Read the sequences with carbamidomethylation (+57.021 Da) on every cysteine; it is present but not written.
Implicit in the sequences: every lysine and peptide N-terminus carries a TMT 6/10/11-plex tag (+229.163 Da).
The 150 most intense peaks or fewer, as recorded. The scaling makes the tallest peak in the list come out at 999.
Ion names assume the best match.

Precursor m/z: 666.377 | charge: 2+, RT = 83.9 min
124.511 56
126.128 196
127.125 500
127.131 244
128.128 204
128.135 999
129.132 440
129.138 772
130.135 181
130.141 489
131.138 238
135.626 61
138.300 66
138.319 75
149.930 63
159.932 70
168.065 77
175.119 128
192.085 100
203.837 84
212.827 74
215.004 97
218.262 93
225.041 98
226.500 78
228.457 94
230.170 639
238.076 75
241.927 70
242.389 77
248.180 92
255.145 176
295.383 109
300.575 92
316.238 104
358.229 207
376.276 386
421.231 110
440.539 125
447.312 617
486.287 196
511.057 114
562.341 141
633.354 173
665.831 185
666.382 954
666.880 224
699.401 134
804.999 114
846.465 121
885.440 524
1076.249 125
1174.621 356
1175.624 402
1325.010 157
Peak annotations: 126.13 is reporter; 127.13 is reporter; 127.13 is reporter; 128.13 is reporter; 128.14 is reporter; 129.13 is reporter; 129.14 is reporter; 130.14 is reporter; 130.14 is reporter; 131.14 is reporter; 230.17 is intact tag; 358.23 is b1; 376.28 is y1; 447.31 is y2; 486.29 is b2; 562.34 is y3; 633.35 is b3; 699.40 is y4; 846.47 is y5; 885.44 is b5
Matches: {"QQFHDAK": "99%"}
Modifications: only the fixed ones
Elemental formula: C54[13C]8H96N14[15N]2O16
Theoretical neutral mass: 1330.7399 Da
Explained intensity: 60%
Bonds covered: 6 of 6
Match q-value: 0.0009
Protein match: Threonine--tRNA ligase 1, cytoplasmic (TARS1, P26639)
Location: 639-645

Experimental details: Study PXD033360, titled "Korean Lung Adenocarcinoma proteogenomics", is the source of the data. The biological material was derived from Homo sapiens. Experimental condition: material: lung tissue; clinical group: never-smoker lung adenocarcinoma without EGFR or ALK alteration; extract: tryptic peptides, high-pH reversed-phase fraction, global proteome; fraction: 14. Cleavage enzyme: trypsin. Mass spectrometer Q Exactive, fragmentation HCD.